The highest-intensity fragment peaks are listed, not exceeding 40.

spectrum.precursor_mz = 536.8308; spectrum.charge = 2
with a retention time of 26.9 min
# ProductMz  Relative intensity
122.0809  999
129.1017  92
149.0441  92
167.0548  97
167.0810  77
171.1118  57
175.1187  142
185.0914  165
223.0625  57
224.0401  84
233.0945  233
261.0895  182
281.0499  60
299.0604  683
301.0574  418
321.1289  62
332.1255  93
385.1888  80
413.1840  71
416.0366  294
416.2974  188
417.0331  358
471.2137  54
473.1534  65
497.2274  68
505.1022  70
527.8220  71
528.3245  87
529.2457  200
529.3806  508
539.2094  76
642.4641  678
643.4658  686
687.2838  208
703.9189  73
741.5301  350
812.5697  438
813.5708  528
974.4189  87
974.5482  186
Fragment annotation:
| m/z | ion |
|---|---|
| 175.1187 | y1 |
| 416.2974 | y3 |
| 529.3806 | y4 |
| 642.4641 | y5 |
| 741.5301 | y6 |
| 812.5697 | y7 |
| 261.0895 | b2 |
| 332.1255 | b3 |
| 413.1840 | b4-H2O |
| 233.0945 | a2 |
| 527.8220 | prec-H2O++ |
| 528.3245 | prec-H2O++ iso1 |
Potential peptides:
* EMAVLLLKR: 99%
Formula: C48H89N13O12S
Intensity explained: 34%
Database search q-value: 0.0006
Stretches of unproven order: E1-M2, L7-K8

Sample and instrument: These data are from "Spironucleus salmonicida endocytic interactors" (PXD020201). The sample was obtained from Spironucleus salmonicida. Digestion enzyme: trypsin. Mass spectrometer used: Orbitrap Fusion Lumos.